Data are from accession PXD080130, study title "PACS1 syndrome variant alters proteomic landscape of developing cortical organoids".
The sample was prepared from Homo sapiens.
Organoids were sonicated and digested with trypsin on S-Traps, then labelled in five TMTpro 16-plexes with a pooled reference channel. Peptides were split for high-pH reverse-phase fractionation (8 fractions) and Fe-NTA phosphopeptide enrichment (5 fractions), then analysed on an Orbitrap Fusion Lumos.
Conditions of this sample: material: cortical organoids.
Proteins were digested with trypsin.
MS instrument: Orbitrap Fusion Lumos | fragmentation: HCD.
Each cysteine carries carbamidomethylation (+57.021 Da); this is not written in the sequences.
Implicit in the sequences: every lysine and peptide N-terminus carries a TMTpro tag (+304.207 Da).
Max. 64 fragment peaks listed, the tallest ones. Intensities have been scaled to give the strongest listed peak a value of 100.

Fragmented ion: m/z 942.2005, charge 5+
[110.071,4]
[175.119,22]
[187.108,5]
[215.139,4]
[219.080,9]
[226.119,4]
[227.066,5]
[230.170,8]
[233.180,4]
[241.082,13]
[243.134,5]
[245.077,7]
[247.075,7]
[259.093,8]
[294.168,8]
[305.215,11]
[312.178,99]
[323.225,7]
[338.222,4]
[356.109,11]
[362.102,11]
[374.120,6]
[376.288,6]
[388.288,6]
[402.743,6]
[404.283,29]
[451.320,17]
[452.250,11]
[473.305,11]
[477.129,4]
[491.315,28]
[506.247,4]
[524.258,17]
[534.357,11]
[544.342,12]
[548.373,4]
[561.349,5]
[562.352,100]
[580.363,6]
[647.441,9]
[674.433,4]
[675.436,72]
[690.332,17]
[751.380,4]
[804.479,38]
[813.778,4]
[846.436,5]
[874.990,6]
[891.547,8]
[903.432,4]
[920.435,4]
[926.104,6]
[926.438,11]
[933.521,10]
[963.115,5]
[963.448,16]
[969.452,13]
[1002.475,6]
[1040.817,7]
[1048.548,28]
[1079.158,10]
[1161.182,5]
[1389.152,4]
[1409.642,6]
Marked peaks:
175.12 → y(1)
312.18 → y(2)
524.26 → y(4)
404.28 → b(1)
491.32 → b(2)
562.35 → b(3)
675.44 → b(4)
804.48 → b(5)
933.52 → b(6)
1048.55 → b(7)
1409.64 → b(10)
294.17 → y(2)-H2O
506.25 → y(4)-H2O
690.33 → y(6)-H3PO4
874.99 → y(12)-H3PO4(2+)
473.31 → b(2)-H2O
544.34 → b(3)-H2O
376.29 → a(1)
534.36 → a(3)
647.44 → a(4)
215.14 → int(LE-CO)
219.08 → int(DM-CO)
227.07 → int(ED-H2O)
241.08 → int(EE-H2O)
243.13 → int(LE)
245.08 → int(ED)
247.08 → int(DM)
259.09 → int(EE)
356.11 → int(EED-H2O)
362.10 → int(DMD)
374.12 → int(EED)
477.13 → int(DMDD)
110.07 → imm. H
305.22 → whole tag
Proposed sequence: VSALEEDMDDVES(ph)S(ph)EEEEEEDEKLERVPS(ph)PDHR
Certainty: 75%
Measured neutral mass: 4705.966 Da